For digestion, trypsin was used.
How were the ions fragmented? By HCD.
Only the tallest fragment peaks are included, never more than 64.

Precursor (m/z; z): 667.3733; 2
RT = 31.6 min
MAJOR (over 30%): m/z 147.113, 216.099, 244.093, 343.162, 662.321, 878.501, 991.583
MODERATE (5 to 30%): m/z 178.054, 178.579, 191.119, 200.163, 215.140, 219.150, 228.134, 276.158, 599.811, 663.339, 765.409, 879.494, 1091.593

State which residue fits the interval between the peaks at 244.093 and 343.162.
Taking the difference yields 99.069, in agreement with valine (V), residue mass 99.068.

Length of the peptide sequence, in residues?
Length: 11 residues.

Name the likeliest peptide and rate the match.
NEVIIQDYIVK
Assignment confidence: near certain, 99%
Could also be: none

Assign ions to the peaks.
y1 +K 147.113, y6 765.409, y7 +I 878.501, y8 +I 991.583, b2 +NE 244.093, b3 +V 343.162, a2 216.099

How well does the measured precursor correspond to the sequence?
Calc. m/z 667.3717, error +2.3 ppm.